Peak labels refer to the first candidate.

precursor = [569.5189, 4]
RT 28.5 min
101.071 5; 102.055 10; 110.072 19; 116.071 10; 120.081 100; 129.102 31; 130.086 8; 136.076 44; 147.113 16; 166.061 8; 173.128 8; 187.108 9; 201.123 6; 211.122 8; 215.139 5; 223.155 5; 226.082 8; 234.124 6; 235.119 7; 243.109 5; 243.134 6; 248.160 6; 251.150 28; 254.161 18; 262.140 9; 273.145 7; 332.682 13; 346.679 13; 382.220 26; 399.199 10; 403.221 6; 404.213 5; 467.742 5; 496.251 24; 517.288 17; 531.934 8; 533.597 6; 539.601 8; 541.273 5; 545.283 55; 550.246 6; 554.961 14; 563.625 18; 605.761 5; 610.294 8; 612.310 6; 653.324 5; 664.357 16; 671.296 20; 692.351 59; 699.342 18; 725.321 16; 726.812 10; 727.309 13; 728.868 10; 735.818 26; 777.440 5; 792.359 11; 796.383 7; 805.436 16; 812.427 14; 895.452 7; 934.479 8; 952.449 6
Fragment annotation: y1 (147.113) | y2 (262.140) | y3 (399.199) | y4 (496.251) | y5 (610.294) | y6 (725.321) | y8 (952.449) | y9 2+ (550.246) | y11 2+ (671.296) | y12 2+ (735.818) | y13 2+ (792.359) | b2 (254.161) | b3 (382.220) | b4 (545.283) | b4 2+ (273.145) | b5 (692.351) | b5 2+ (346.679) | b6 (805.436) | b6 2+ (403.221) | b7 (934.479) | b7 2+ (467.742) | y1-H2O (129.102) | y1-NH3 (130.086) | y10-NH3 2+ (605.761) | y12-H2O 2+ (726.812) | y12-NH3 2+ (727.309) | a4 (517.288) | a5 (664.357) | a6 (777.440) | internal IE-CO (215.139) | internal PH (235.119) | internal NQ (243.109) | internal IE (243.134) | Q immonium (101.071) | E immonium (102.055) | H immonium (110.072) | F immonium (120.081) | Y immonium (136.076)
Peptide: RPQYFIENQM[Oxidation]NIDNPHDK [99%]
Calculated mass: 2274.0488 Da | Matched intensity: 73% | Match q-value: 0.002 | Neutral mass: 2274.046 Da | Order not shown by the fragments: R1-P2, N8-Q9, N11-I12

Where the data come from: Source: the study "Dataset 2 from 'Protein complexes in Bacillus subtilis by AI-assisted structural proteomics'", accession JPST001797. This sample is of Bacillus subtilis subsp. subtilis str. 168 origin. Sample details: strain: 168; material: cell debris (insoluble fraction); treatment: in-cell crosslinking with DSSO; fraction: SCX 17-21. The enzyme used for digestion was trypsin. The instrument was Q Exactive HF.